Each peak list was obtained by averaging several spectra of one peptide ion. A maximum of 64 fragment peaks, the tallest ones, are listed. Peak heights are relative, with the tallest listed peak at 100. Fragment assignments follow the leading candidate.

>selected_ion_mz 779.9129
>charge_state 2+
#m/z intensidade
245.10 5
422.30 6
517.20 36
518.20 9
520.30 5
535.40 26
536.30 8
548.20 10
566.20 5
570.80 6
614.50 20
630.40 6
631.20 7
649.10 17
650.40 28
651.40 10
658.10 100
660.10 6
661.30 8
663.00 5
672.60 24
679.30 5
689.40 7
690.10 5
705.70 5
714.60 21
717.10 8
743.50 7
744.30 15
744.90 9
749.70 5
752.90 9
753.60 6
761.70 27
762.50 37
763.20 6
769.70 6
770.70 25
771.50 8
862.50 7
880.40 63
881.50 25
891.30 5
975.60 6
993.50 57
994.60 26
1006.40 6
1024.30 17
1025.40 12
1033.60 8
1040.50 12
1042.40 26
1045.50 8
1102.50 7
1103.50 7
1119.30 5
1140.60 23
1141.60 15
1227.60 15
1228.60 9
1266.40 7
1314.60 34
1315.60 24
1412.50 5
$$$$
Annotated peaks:
b(2) 245.10
y(3) 422.30
y(4)-H2O 517.20
y(4)-H2O isotope 518.20
y(4) 535.40
y(4) isotope 536.30
b(5)-H2O 548.20
b(5) 566.20
y(9) 2+ 570.80
y(10) 2+ 614.50
y(5) 650.40
y(5) isotope 651.40
y(11) 2+ 658.10
b(6)-H2O 661.30
b(6) 679.30
y(12) 2+ 714.60
precursor-H2O 2+ 770.70
y(7)-H2O 862.50
y(7) 880.40
y(7) isotope 881.50
b(8)-H2O 891.30
y(8)-H2O 975.60
y(8) 993.50
y(8) isotope 994.60
b(9)-H2O 1006.40
b(9) 1024.30
b(9) isotope 1025.40
y(9) 1140.60
y(9) isotope 1141.60
y(10) 1227.60
y(10) isotope 1228.60
y(11) 1314.60
y(11) isotope 1315.60
Assignment: MLSSFLTEDLFKK (prob. 99%)
Monoisotopic mass: 1557.8113 Da
Bond coverage: 9 of 12
Organism: Rattus norvegicus
Order taken from the database: T7-E8, F11-K13

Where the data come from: Material from Rattus norvegicus was analysed. Ions fragmented via CID. The fragment scans are low resolution (about ±0.5 m/z).